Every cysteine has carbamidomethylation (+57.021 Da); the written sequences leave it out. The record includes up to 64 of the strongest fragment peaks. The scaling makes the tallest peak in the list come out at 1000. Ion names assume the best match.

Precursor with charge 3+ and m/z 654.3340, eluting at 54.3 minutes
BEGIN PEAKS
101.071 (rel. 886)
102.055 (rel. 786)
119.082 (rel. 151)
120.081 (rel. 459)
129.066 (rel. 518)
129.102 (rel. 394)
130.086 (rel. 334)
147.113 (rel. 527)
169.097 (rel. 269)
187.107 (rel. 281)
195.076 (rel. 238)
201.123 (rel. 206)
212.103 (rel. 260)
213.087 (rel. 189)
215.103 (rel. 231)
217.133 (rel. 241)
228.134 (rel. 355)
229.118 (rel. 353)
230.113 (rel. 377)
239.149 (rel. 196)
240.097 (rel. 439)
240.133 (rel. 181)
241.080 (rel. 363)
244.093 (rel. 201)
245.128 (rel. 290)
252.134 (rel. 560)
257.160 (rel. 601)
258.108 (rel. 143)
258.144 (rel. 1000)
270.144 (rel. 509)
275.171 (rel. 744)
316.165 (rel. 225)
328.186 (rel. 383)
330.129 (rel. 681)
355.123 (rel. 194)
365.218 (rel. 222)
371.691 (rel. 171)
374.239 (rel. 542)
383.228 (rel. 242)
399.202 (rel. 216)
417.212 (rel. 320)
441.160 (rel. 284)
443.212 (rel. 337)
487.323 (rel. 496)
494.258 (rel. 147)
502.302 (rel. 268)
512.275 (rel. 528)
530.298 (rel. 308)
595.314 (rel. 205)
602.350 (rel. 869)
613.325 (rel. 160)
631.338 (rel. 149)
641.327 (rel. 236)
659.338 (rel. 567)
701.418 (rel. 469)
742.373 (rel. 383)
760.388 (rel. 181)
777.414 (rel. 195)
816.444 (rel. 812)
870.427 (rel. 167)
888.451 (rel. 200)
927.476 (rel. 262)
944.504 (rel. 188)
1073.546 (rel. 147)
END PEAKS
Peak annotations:
| m/z | ion |
|---|---|
| 147.113 | y1 |
| 275.171 | y2 |
| 374.239 | y3 |
| 487.323 | y4 |
| 602.350 | y5 |
| 701.418 | y6 |
| 816.444 | y7 |
| 944.504 | y8 |
| 1073.546 | y9 |
| 245.128 | b2 |
| 316.165 | b3 |
| 417.212 | b4 |
| 530.298 | b5 |
| 659.338 | b6 |
| 760.388 | b7 |
| 888.451 | b8 |
| 129.102 | y1-H2O |
| 130.086 | y1-NH3 |
| 257.160 | y2-H2O |
| 258.144 | y2-NH3 |
| 927.476 | y8-NH3 |
| 399.202 | b4-H2O |
| 641.327 | b6-H2O |
| 742.373 | b7-H2O |
| 870.427 | b8-H2O |
| 217.133 | a2 |
| 502.302 | a5 |
| 169.097 | int PA |
| 187.107 | int DV-CO |
| 201.123 | int DL-CO |
| 212.103 | int TQ-H2O |
| 215.103 | int DV |
| 228.134 | int VQ |
| 229.118 | int DL |
| 230.113 | int TQ |
| 240.097 | int QE-H2O |
| 244.093 | int QD |
| 252.134 | int PAT-H2O |
| 258.108 | int QE |
| 270.144 | int PAT |
| 328.186 | int VDL |
| 330.129 | int DVD |
| 383.228 | int PATL |
| 443.212 | int DVDL |
| 101.071 | immonium Q |
| 102.055 | immonium E |
| 120.081 | immonium F |
Putative peptide: FPATLETQEQDVDLVQK [good]
Elemental formula: C86H137N21O31
Monoisotopic mass: 1959.9789 Da
Precursor error: +0.6 ppm
Intensity explained: 82%
Cleavages seen: 15 of 16
Species: Homo sapiens

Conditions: Species of origin: Homo sapiens. The fragmentation method was HCD.